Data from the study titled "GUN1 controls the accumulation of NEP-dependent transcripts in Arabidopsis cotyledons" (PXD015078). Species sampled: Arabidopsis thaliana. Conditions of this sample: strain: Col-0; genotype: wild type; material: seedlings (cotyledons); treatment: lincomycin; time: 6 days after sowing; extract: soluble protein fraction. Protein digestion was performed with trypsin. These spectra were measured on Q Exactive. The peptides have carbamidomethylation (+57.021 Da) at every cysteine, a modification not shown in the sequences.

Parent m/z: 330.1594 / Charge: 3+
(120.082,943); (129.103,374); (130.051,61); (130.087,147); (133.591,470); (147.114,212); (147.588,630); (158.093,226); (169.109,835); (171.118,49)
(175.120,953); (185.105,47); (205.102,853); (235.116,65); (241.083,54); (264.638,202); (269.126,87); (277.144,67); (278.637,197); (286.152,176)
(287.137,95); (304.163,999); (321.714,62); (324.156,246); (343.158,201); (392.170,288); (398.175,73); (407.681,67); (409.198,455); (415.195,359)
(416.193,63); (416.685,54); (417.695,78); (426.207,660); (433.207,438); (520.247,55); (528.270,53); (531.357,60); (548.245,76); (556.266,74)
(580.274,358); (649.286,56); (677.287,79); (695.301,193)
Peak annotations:
  175.120 y(1) +R
  304.163 y(2) +E
  433.207 y(3) +E
  580.274 y(4) +F
  695.301 y(5) +D
  426.207 y(6)²⁺ +R
  147.588 b(2)²⁺ +HR
  409.198 b(3) +D
  205.102 b(3)²⁺
  556.266 b(4) +F
  278.637 b(4)²⁺
  343.158 b(5)²⁺ +E
  407.681 b(6)²⁺ +E
  158.093 y(1)-NH3
  286.152 y(2)-H2O
  287.137 y(2)-NH3
  415.195 y(3)-H2O
  677.287 y(5)-H2O
  417.695 y(6)-NH3²⁺
  277.144 b(2)-NH3
  392.170 b(3)-NH3
  528.270 a(4)
  324.156 precursor-H2O³⁺
  120.082 F immonium
Proposed sequence: HRDFEER - 99%
PTMs: none; Molecular formula: C41H61N15O14; Intensity explained: 74%; Neutral mass: 987.456 Da